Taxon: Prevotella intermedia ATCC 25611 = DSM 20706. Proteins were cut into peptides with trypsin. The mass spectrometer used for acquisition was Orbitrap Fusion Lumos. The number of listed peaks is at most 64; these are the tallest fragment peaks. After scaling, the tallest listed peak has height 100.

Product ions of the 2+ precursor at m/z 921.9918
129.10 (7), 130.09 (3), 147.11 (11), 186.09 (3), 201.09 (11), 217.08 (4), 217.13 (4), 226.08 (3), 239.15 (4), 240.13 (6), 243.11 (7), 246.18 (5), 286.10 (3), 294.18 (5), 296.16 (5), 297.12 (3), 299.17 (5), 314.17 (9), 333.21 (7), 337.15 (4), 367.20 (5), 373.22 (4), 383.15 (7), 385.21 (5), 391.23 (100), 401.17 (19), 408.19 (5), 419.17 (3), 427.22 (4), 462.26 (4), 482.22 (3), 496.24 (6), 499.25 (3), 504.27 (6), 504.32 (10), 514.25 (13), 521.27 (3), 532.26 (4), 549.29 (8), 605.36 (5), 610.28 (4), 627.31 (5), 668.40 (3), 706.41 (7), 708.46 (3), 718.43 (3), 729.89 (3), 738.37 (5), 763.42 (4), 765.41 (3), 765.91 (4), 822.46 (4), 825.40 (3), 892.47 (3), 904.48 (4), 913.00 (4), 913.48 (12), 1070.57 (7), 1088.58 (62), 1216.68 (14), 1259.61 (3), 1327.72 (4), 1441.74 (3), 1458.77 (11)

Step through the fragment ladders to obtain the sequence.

The uncharged mass of the precursor at m/z 921.9918 (2+) is 1841.969 Da.

y series | from C-terminus | start H2O + H+ (19.018):
y1 147.11: +128.09 = K
y2 246.18: +99.07 = V
y3 333.21: +87.03 = S
y4 462.26: +129.05 = E
y5 549.29: +87.03 = S
y7 763.42: +214.13 = possibly L/I + T
y8 892.47: +129.05 = E
y10 1088.58: +196.11 = possibly P + V
y11 1216.68: +128.10 = K
y13 1458.77: +242.09 = possibly N + Q
Difference between MH+ and the last y ion: 384.21 = residues not identified by this step

Start at 1.007 (a proton) and follow the b series from the N-terminus:
b2 201.09: +200.08 = possibly A + E
b3 314.17: +113.08 = L/I
b4 385.21: +71.04 = A
b5 499.25: +114.04 = N
b6 627.31: +128.06 = Q

Partial sequence: [200.08]LANQK[196.11]E[214.13]SESVK. Any L could be I.

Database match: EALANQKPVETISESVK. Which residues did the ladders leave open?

200.08: EA, 200.080 by calculation
196.11: PV, 196.121 by calculation
214.13: TI, 214.132 by calculation
The peptide's calculated mass is 1841.973 Da.

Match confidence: 0.99
Matched peaks:
- 147.11: y1
- 246.18: y2
- 333.21: y3
- 462.26: y4
- 549.29: y5
- 763.42: y7
- 892.47: y8
- 1088.58: y10
- 1216.68: y11
- 1458.77: y13
- 729.89: y13²⁺
- 765.41: y14²⁺
- 201.09: b2
- 314.17: b3
- 385.21: b4
- 499.25: b5
- 627.31: b6
- 129.10: y1-H2O
- 130.09: y1-NH3
- 532.26: y5-NH3
- 1070.57: y10-H2O
- 1327.72: y12-NH3
- 1441.74: y13-NH3
- 296.16: b3-H2O
- 367.20: b4-H2O
- 482.22: b5-NH3
- 610.28: b6-NH3
- 738.37: b7-NH3
- 913.00: prec-H2O²⁺
- 913.48: prec-NH3²⁺
- 186.09: int. AN
- 217.08: int. SE
- 243.11: int. NQ
- 299.17: int. LAN
- 427.22: int. PVET
- 765.91: y14²⁺ M+1